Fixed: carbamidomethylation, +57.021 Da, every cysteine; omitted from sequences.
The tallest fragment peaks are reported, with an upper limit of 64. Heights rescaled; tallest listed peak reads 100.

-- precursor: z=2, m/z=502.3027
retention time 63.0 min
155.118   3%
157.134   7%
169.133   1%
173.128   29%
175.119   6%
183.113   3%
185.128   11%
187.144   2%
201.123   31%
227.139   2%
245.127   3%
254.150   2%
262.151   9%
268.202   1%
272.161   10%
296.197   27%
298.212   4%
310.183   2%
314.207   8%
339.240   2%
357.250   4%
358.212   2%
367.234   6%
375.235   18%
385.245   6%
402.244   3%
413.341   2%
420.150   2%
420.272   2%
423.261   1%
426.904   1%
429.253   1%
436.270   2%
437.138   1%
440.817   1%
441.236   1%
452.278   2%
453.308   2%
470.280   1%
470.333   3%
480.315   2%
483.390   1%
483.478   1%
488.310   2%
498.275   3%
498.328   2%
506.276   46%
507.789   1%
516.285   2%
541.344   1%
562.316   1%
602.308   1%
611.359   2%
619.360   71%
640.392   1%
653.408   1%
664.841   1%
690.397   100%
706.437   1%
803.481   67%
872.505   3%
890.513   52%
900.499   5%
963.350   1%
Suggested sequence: LSLALMLSR
Certainty: near certain, 99%
Formula: C44H82N12O12S
Mass error: +1.3 ppm
Explained intensity: 91%
Bond coverage: 8 of 8
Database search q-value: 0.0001
Source protein: Uncharacterized protein (TGME49_310170, A0A125YTK4)
Residues: 438-446
Protein's organism: Toxoplasma gondii
Precursor neutral mass: 1002.591 Da
Residues the ladder does not order: none
Interpreted peaks:
157.134  int. LA-CO
173.128  a2
175.119  y1
183.113  b2-H2O
185.128  int. LA
201.123  b2
245.127  y2-NH3
254.150  int. SLA-H2O
262.151  y2
272.161  int. SLA
296.197  b3-H2O
298.212  int. LAL
310.183  y5^2
314.207  b3
357.250  a4
358.212  y3-NH3
367.234  b4-H2O
375.235  y3
385.245  b4
402.244  y7^2
429.253  int. LALM
470.333  a5
480.315  b5-H2O
498.328  b5
506.276  y4
611.359  b6-H2O
619.360  y5
690.397  y6
803.481  y7
872.505  y8-H2O
890.513  y8

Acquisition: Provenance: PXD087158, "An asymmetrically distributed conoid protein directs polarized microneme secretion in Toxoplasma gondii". The sample was prepared from Toxoplasma gondii ME49. Sample details: extract: streptavidin enrichment of biotinylated proteins, in-gel tryptic digest. Proteolysis: trypsin.